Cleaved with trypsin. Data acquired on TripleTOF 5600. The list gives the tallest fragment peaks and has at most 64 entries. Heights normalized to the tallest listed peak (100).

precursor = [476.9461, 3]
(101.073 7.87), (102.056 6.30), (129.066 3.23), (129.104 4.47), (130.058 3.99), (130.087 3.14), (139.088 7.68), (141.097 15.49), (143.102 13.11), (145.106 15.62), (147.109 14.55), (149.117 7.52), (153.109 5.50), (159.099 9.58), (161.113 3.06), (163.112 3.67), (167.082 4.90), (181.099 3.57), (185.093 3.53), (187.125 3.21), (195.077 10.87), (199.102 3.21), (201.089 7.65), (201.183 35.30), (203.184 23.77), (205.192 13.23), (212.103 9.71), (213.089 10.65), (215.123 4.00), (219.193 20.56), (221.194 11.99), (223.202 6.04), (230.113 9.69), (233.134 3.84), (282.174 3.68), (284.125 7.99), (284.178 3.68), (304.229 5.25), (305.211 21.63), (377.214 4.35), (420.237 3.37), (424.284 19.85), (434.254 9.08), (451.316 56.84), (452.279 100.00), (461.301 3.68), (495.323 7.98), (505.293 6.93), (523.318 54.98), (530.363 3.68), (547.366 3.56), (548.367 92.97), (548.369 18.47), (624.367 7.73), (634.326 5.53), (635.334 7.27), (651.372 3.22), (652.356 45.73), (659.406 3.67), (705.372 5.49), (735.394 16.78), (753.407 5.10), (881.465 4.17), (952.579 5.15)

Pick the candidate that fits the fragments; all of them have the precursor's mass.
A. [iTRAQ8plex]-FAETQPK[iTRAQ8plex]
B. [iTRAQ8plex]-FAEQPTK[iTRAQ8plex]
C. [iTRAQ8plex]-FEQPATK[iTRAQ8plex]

Best fit: A

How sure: secure, 99%
Peak annotations: 212.103 int. TQ-H2O | 230.113 int. TQ | 305.211 intact tag | 424.284 a1 | 451.316 y1 | 452.279 b1 | 495.323 a2 | 523.318 b2 | 548.369 y2 | 624.367 a3 | 652.356 b3 | 659.406 y3-NH3 | 735.394 b4-H2O | 753.407 b4 | 881.465 b5